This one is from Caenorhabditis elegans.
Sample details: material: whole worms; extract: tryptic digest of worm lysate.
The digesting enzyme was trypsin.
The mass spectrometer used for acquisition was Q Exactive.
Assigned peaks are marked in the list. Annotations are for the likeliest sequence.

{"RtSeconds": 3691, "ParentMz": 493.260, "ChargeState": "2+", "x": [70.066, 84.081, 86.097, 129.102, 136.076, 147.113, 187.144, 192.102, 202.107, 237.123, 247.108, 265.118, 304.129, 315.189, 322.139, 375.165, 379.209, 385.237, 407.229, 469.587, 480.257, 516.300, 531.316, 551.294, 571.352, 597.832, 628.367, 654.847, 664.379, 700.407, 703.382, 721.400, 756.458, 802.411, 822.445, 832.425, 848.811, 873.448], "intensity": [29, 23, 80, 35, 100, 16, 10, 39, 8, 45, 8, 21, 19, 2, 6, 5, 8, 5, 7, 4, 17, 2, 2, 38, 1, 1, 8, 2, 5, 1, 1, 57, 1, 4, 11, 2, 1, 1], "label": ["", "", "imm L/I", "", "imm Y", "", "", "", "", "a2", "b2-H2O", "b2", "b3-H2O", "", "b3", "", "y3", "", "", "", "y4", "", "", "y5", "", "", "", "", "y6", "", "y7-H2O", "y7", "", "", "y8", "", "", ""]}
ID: YTGIATGFR
Chance of being right: 0.99
Close rivals: none close
Formula: C45H68N12O13; Calculated mass: 984.5029 Da; Backbone bonds with an ion: 6 of 8; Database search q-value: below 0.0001; Measured neutral mass: 984.505 Da